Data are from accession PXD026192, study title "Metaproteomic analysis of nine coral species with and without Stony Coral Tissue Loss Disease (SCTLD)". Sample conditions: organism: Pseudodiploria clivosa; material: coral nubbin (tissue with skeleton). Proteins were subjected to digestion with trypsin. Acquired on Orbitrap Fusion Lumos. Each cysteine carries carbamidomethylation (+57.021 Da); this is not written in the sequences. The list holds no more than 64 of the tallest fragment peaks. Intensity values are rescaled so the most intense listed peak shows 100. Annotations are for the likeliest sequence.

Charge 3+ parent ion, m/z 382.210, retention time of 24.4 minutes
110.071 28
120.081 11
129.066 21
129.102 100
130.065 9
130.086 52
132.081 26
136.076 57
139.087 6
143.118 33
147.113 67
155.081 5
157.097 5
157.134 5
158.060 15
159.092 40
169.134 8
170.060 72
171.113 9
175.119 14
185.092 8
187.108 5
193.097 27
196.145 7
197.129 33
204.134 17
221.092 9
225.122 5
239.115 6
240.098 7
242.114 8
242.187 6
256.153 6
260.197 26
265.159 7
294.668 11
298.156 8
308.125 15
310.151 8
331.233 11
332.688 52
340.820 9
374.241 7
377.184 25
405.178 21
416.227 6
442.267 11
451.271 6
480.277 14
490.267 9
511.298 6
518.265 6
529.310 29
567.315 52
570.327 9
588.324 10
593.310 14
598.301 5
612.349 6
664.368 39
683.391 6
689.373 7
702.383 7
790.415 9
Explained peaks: 147.113 [y1], 204.134 [y2], 374.241 [y4], 511.298 [y5], 256.153 [y5 2+], 612.349 [y6], 683.391 [y7], 129.102 [y1-H2O], 130.086 [y1-NH3], 187.108 [y2-NH3], 225.122 [b2-NH3], 377.184 [b7-H2O 2+], 310.151 [ATH internal], 110.071 [immonium H], 136.076 [immonium Y]
Sequence: QLGYATHAVGK 99%
PTMs: none; Formula: C51H81N15O15; Matched intensity: 34%; Bonds covered: 6 of 10; Measured neutral mass: 1143.608 Da